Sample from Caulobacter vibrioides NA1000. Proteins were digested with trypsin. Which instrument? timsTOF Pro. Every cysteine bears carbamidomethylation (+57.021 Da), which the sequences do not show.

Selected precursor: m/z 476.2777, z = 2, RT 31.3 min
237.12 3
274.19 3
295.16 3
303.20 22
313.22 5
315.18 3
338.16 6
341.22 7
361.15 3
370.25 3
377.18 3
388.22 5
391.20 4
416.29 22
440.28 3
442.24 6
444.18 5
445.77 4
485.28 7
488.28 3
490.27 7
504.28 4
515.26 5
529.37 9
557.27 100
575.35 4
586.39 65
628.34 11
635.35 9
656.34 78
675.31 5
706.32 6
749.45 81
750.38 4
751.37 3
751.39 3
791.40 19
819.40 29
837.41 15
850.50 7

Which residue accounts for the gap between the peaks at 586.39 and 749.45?
Observed 163.06, residue mass 163.06, matched to tyrosine (Y).

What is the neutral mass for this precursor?
950.541 Da, the result of (m/z minus 1.00728) times 2.

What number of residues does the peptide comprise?
Its length is 9 residues.

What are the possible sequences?
TTYGIIGVK [very high, 99%]

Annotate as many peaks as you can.
303.20  y3 +GVK
416.29  y4 +I
529.37  y5 +I
586.39  y6 +G
749.45  y7 +Y
850.50  y8 +T
341.22  internal-GIIG

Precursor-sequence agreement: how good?
The computed m/z is 476.2791; the error is therefore -3.0 ppm.